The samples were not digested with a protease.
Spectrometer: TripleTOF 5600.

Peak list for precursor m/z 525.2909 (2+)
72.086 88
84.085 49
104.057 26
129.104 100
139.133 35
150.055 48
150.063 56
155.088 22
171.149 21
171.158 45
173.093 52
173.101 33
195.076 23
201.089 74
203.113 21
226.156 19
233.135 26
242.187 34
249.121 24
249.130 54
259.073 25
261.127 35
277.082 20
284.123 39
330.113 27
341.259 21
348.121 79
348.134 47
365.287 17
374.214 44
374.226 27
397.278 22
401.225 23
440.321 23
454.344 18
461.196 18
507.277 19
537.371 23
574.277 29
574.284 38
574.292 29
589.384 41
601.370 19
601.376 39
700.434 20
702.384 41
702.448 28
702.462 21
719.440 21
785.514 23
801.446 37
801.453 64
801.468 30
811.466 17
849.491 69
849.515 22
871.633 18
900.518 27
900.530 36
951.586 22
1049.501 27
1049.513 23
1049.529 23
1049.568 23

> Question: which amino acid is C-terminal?
M, that is, methionine.

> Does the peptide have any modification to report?
Yes. What should be reported: oxidation on M3.

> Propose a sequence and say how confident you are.
AEM(+15.99)ILKVVM, 99%

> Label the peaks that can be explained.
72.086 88 unassigned
84.085 49 unassigned
104.057 26 unassigned
129.104 100 unassigned
139.133 35 unassigned
150.055 48 unassigned
150.063 56 unassigned
155.088 22 unassigned
171.149 21 unassigned
171.158 45 unassigned
173.093 52 a2
173.101 33 unassigned
195.076 23 unassigned
201.089 74 b2
203.113 21 unassigned
226.156 19 unassigned
233.135 26 unassigned
242.187 34 unassigned
249.121 24 unassigned
249.130 54 y2
259.073 25 unassigned
261.127 35 unassigned
277.082 20 unassigned
284.123 39 b3-64
330.113 27 b3-18
341.259 21 unassigned
348.121 79 b3
348.134 47 unassigned
365.287 17 unassigned
374.214 44 unassigned
374.226 27 unassigned
397.278 22 unassigned
401.225 23 b7^2+
440.321 23 LKVV internal
454.344 18 unassigned
461.196 18 unassigned
507.277 19 unassigned
537.371 23 unassigned
574.277 29 unassigned
574.284 38 unassigned
574.292 29 b5
589.384 41 y5
601.370 19 unassigned
601.376 39 unassigned
700.434 20 unassigned
702.384 41 b6
702.448 28 unassigned
702.462 21 y6
719.440 21 unassigned
785.514 23 unassigned
801.446 37 unassigned
801.453 64 b7
801.468 30 unassigned
811.466 17 unassigned
849.491 69 y7
849.515 22 unassigned
871.633 18 unassigned
900.518 27 b8
900.530 36 unassigned
951.586 22 unassigned
1049.501 27 unassigned
1049.513 23 unassigned
1049.529 23 unassigned
1049.568 23 parent